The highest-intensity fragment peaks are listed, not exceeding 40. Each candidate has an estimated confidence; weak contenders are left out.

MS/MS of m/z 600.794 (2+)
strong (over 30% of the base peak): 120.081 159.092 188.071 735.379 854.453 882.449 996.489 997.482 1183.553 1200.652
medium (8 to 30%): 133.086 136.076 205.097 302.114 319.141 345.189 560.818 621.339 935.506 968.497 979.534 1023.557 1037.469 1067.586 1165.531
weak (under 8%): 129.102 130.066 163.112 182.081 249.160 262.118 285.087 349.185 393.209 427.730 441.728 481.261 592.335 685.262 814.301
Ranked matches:
  TSRLYNFNW (prob. 99%)
Mods: none
Calculated mass: 1199.5724 Da
Explained intensity: 44%
Backbone bonds with an ion: 5 of 8
Precursor neutral mass: 1199.573 Da
Residues the ladder does not order: T1-R3, L4-Y5
Fragment matches: [(120.081, "imm F"), (136.076, "imm Y"), (159.092, "imm W"), (205.097, "y(1)"), (302.114, "y(2)-NH3"), (319.141, "y(2)"), (345.189, "b(3)"), (441.728, "b(7)^2+"), (621.339, "b(5)"), (735.379, "b(6)"), (854.453, "a(7)"), (882.449, "b(7)"), (968.497, "a(8)"), (996.489, "b(8)")]

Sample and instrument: Sample species: Homo sapiens. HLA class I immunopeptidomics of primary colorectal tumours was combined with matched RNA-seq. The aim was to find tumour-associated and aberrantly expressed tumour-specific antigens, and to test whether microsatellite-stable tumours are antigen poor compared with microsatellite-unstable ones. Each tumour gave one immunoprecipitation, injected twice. Experimental condition: material: primary tumor tissue (colon); clinical group: colorectal adenocarcinoma; extract: HLA class I peptides (W6/32 immunoprecipitation). The analysis was done without digesting the sample with a protease. The measurements were made on Orbitrap Ascend.